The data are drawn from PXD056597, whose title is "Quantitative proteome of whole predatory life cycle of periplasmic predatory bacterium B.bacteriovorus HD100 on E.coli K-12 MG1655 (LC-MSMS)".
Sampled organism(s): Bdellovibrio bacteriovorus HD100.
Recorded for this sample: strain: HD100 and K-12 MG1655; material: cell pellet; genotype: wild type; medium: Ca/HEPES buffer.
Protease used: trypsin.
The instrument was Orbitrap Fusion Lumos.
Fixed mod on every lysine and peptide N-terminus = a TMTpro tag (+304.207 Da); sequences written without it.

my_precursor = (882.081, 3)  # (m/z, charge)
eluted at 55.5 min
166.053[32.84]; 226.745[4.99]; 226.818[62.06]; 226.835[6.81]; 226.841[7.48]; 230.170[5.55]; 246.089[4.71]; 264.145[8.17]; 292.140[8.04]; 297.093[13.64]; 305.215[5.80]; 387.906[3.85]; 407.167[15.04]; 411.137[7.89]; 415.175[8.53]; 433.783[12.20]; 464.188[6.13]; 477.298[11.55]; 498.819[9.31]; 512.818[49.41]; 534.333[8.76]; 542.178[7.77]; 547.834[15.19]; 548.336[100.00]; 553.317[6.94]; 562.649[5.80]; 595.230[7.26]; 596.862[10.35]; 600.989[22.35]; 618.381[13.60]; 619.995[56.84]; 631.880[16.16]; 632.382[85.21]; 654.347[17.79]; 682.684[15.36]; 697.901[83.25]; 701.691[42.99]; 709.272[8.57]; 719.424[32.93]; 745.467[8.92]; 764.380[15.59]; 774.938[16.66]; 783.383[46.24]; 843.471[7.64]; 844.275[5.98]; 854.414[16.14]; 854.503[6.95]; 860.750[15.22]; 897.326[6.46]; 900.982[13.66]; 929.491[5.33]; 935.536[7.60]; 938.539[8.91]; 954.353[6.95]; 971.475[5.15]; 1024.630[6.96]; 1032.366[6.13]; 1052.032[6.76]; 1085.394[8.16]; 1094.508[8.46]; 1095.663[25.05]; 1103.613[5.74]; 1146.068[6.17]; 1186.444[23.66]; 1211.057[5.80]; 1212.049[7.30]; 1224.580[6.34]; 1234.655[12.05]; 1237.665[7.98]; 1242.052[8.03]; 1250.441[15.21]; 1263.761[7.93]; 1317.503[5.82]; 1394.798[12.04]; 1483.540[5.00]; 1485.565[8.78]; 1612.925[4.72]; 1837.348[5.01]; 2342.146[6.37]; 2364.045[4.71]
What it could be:
1. KESAAPAMPGHDGMGGMGGMM(+15.99) [very likely]
Chemical formula: C96[13C]14H180N26[15N]4O34S5
Monoisotopic mass: 2643.2233 Da
Intensity explained: 51%
Neutral mass: 2643.221 Da
Residues the ladder does not order: K1-E2, P9-G10, M14-G16
What each peak is:
- y1, 166.05
- y2, 297.09
- y4, 411.14
- y5, 542.18
- y9, 844.28
- y13, 1250.44
- b2^2, 433.78
- b3^2, 477.30
- b4, 1024.63
- b4^2, 512.82
- b5, 1095.66
- b5^2, 548.34
- b6^2, 596.86
- b7, 1263.76
- b7^2, 632.38
- b8, 1394.80
- b8^2, 697.90
- b10^2, 774.94
- b11^2, 843.47
- b12^2, 900.98
- b13^2, 929.49
- b16^2, 1052.03
- b18^2, 1146.07
- y11-64, 1032.37
- y13-64, 1186.44
- y16-64, 1485.57
- prec-64^3, 860.75
- int GMG, 246.09
- int PGH, 292.14
- int PGHD, 407.17
- int PGHDG, 464.19
- int PGHDGM, 595.23
- tag ion, 305.22